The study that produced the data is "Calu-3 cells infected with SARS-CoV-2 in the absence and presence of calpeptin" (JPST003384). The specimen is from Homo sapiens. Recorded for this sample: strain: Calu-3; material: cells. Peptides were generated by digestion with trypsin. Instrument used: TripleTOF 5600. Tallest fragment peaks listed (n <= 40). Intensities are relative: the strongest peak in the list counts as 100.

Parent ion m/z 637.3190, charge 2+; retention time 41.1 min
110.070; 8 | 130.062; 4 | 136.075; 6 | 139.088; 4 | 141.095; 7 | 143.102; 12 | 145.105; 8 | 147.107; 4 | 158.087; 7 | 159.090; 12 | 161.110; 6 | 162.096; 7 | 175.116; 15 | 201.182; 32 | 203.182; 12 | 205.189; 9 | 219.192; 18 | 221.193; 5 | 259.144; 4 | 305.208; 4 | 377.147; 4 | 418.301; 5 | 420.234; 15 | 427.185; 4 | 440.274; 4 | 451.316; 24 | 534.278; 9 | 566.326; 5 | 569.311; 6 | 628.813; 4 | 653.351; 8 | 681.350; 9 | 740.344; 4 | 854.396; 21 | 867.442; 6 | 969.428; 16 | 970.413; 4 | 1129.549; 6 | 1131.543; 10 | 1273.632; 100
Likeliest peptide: (itraq8)-DNFWMTR - 0.99
Modified residues: an iTRAQ 8-plex tag on the N-terminus; Elemental formula: C50[13C]7H84N15[15N]O15S; Theoretical neutral mass: 1272.6228 Da; Precursor mass error: +0.5 ppm; Bonds covered: 5 of 6; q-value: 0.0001; From protein: Actin-related protein 2 (ACTR2, P61160); Species: Homo sapiens; Neutral mass: 1272.623 Da; Residues whose order the peaks leave open: M5-T6
Peak identities:
110.070; 8 = ? | 130.062; 4 = ? | 136.075; 6 = ? | 139.088; 4 = ? | 141.095; 7 = ? | 143.102; 12 = ? | 145.105; 8 = ? | 147.107; 4 = ? | 158.087; 7 = ? | 159.090; 12 = Imm-W | 161.110; 6 = ? | 162.096; 7 = ? | 175.116; 15 = y1 | 201.182; 32 = ? | 203.182; 12 = ? | 205.189; 9 = ? | 219.192; 18 = ? | 221.193; 5 = ? | 259.144; 4 = y2-17 | 305.208; 4 = tag ion | 377.147; 4 = ? | 418.301; 5 = ? | 420.234; 15 = b1 | 427.185; 4 = ? | 440.274; 4 = ? | 451.316; 24 = ? | 534.278; 9 = b2 | 566.326; 5 = ? | 569.311; 6 = ? | 628.813; 4 = parent-17(2+) | 653.351; 8 = a3 | 681.350; 9 = b3 | 740.344; 4 = y5 | 854.396; 21 = y6 | 867.442; 6 = b4 | 969.428; 16 = ? | 970.413; 4 = ? | 1129.549; 6 = ? | 1131.543; 10 = ? | 1273.632; 100 = ?